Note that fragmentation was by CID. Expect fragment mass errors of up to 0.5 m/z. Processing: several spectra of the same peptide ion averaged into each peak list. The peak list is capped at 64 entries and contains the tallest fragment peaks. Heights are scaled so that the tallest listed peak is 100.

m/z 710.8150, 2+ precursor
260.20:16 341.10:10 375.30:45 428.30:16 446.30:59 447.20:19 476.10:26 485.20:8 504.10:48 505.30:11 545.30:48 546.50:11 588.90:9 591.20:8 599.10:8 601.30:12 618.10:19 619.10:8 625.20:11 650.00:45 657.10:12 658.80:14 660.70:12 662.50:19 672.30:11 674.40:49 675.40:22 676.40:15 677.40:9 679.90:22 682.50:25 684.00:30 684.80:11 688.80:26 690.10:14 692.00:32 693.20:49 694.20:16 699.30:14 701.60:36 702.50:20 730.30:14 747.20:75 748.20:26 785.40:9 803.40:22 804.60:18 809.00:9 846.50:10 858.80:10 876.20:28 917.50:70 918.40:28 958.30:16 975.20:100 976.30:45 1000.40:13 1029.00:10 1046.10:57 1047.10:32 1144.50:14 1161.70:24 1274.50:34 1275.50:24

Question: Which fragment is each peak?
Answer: y2 +LK = 260.20 | y3 +D = 375.30 | y4 +A = 446.30 | y5 +V = 545.30 | y6 +E = 674.40 | y7 +E = 803.40 | y8 +N = 917.50 | b3 +Q[Gln->pyro-Glu]DN = 341.10 | b4 +Y = 504.10 | b5 +N = 618.10 | b6 +E = 747.20 | b7 +E = 876.20 | b8 +V = 975.20 | b11 +ADL = 1274.50 | y4-H2O = 428.30 | y7-H2O = 785.40 | b5-NH3 = 601.30 | b6-NH3 = 730.30 | b8-NH3 = 958.30 | b10-NH3 = 1144.50 | a4 = 476.10 | precursor-H2O 2+ = 701.60 | y4 iso1 = 447.20 | b4 iso1 = 505.30 | b5 iso1 = 619.10 | y6 iso1 = 675.40 | b6 iso1 = 748.20 | y8 iso1 = 918.40 | b8 iso1 = 976.30 | b11 iso1 = 1275.50

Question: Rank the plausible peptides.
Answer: {"Q[Gln->pyro-Glu]DNYNEEVADLK": "99%"}

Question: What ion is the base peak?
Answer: m/z 975.20, ion b8, the first 8 residues (QDNYNEEV), charge 1+.